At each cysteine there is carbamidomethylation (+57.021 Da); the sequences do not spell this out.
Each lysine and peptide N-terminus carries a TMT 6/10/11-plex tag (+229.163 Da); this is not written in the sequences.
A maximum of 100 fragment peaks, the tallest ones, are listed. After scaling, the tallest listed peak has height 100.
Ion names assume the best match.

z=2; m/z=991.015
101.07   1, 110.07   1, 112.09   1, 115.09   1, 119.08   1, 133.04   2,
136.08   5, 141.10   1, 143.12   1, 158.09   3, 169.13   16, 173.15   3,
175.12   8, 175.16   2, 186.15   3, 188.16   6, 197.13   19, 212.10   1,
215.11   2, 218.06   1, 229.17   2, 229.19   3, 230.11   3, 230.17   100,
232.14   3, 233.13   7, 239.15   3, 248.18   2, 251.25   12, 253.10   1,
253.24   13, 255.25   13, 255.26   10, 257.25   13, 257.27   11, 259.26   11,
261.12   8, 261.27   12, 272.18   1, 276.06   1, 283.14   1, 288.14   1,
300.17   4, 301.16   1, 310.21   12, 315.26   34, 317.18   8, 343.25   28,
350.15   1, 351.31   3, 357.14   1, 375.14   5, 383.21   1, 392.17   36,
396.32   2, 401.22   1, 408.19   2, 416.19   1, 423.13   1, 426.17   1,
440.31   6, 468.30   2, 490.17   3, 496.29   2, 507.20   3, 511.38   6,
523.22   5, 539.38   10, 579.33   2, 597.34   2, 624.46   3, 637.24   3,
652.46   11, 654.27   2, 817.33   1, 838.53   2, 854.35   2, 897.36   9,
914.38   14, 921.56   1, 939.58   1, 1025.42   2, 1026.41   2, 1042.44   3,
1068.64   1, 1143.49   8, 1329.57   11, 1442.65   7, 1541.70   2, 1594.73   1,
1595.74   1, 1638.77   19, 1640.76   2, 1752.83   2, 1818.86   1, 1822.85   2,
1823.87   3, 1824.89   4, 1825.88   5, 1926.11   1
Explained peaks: whole tag at 230.17, y3 at 392.17, a1 at 315.26, b1 at 343.25, y13 at 1638.77, y7 at 914.38, PVL internal at 310.21, b4 at 652.46, y10 at 1329.57, b3 at 539.38, y7-NH3 at 897.36, y9 at 1143.49, y1 at 175.12, y11 at 1442.65, a3 at 511.38, b2 at 440.31, immonium Y at 136.08, PYFD internal at 523.22, y3-NH3 at 375.14, y8 at 1042.44, y1-NH3 at 158.09, y4 at 507.20, a4 at 624.46, y2 at 232.14, y4-NH3 at 490.17, y5-NH3 at 637.24, immonium C(cam) at 133.04, PVLW internal at 496.29, b5 at 838.53, y8-NH3 at 1025.42, y2-NH3 at 215.11, PVLWT internal at 597.34, y5 at 654.27, PYF internal at 408.19, immonium Q at 101.07, YFD internal at 426.17, immonium R-NH3 at 112.09, WTQ internal at 416.19, LWT-H2O internal at 383.21, b6 at 939.58, y6 at 817.33, FDC internal at 423.13, LWT internal at 401.22
Peptide candidates:
  LPVLWTQPYFDCGR, probability 99%
Elemental formula: C90[13C]4H138N21[15N]O23S | Bond coverage: 13 of 13 | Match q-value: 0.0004 | Organism: Mytilus galloprovincialis

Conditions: Species: Mytilus galloprovincialis. Conditions of this sample: material: oocytes; multiplexed conditions: seawater control, DMSO 1.5 M, ethylene glycol 1.5 M, each cryoprotectant with flash freezing or monitored slow freezing; fraction: 8. Proteolysis was carried out with trypsin. The instrument in this experiment was LTQ Orbitrap Elite.